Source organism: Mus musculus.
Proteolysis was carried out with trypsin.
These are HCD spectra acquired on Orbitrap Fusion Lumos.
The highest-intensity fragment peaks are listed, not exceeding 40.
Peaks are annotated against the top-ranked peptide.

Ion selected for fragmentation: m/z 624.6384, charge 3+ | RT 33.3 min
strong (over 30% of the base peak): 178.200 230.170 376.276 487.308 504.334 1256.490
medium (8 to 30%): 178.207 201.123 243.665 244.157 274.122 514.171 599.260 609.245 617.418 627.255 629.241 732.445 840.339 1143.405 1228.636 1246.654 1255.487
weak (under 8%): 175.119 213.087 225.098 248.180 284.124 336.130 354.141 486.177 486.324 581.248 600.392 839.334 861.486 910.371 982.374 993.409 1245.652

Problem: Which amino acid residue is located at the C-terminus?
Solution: Lysine, i.e. K.

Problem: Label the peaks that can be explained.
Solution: int(PD) (213.087); int(SH) (225.098); whole tag (230.170); y2-NH3 2+ (244.157); b2 (274.122); int(PDA) (284.124); int(ESH-H2O) (336.130); int(ESH) (354.141); y1 (376.276); y2-H2O (486.324); y2-NH3 (487.308); y2 (504.334); int(C(cam)ESH) (514.171); a5 (599.260); y3-NH3 (600.392); b5-H2O (609.245); y3 (617.418); b5 (627.255); int(PDATED) (629.241); y4 (732.445); b7 (839.334); y5 (861.486); b8 (910.371); b9-H2O (993.409); y9-NH3 (1228.636); y9 (1245.652); b11 (1255.487)

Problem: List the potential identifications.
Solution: LC(cam)ESHPDATEDLQK(tmt) [99%]

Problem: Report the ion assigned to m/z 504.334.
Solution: It is y2 at m/z 504.334: the last 2 residues (QK), charge 1+.

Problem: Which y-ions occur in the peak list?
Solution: y1, y2, y3, y4, y5 and y9.

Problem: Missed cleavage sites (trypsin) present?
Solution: No missed sites.